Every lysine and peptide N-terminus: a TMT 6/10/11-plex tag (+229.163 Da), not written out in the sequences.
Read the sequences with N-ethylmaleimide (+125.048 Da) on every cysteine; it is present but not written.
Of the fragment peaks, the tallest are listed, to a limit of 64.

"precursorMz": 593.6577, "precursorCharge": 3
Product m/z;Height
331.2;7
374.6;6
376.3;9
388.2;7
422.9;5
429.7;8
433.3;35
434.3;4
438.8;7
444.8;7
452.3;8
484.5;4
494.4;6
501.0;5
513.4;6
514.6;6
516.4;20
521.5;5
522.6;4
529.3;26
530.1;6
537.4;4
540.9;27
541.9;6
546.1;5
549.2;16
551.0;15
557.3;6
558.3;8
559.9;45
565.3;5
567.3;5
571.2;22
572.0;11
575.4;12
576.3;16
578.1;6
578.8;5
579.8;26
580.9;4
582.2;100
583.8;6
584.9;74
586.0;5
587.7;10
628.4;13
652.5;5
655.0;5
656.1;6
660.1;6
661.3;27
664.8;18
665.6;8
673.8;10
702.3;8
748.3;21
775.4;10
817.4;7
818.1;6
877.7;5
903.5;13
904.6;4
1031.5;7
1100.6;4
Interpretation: LLGDFQQSCGK
Confidence: 99%
Share of listed intensity explained: 41%
Bonds covered: 8 of 10
Protein match: Guanine nucleotide-binding protein-like 3 (Gnl3, Q8CI11)
Measured neutral mass: 1777.951 Da
What each peak is: {"331.2": "y3 2+", "376.3": "y1", "388.2": "b5 2+", "429.7": "y5-H2O 2+", "433.3": "y2", "434.3": "y2 M+1", "438.8": "y5 2+", "452.3": "b6 2+", "513.4": "b3", "516.4": "b7 2+", "551.0": "b8-H2O 2+", "559.9": "b8 2+", "576.3": "y7 2+", "587.7": "precursor-H2O 3+", "628.4": "b4", "661.3": "y3", "664.8": "b9-H2O 2+", "673.8": "b9 2+", "702.3": "b10 2+", "748.3": "y4", "775.4": "b5", "903.5": "b6", "904.6": "b6 M+1", "1031.5": "b7", "1100.6": "b8-H2O"}

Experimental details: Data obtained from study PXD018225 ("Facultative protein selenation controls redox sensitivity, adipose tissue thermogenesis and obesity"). Species of origin: Mus musculus. Digestion was done with trypsin. MS2 spectra: CID, acquired on LTQ Orbitrap Velos. The fragment scans are low resolution (about ±0.5 m/z).